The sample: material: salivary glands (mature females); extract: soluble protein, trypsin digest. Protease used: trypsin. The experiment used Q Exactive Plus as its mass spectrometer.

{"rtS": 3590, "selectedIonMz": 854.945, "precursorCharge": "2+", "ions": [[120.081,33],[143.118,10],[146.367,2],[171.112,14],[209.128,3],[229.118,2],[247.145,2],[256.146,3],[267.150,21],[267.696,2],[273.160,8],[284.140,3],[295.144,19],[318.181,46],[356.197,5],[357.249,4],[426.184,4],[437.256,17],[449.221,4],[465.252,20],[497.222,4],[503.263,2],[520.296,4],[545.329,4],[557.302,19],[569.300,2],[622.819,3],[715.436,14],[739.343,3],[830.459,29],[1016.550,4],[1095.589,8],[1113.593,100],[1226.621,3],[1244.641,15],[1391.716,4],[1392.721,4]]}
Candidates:
#1 AVFFMPWN[+0.9840]GITSPIK (near certain)
Bonds covered: 9 of 14
Fragment ions:
y10	1113.593
b3	318.181
imm(F)	120.081
y8	830.459
FF-CO internal	267.150
b4	465.252
FF internal	295.144
y10 2+	557.302
a4	437.256
y11	1244.641
y7	715.436
b2	171.112
a2	143.118
y10-H2O	1095.589
y9	1016.550
FFM internal	426.184
y3	357.249
y5	545.329
y12 M+1	1392.721
y12	1391.716
y11-H2O	1226.621
PW internal	284.140
PW-CO internal	256.146
y11 2+	622.819
VF internal	247.145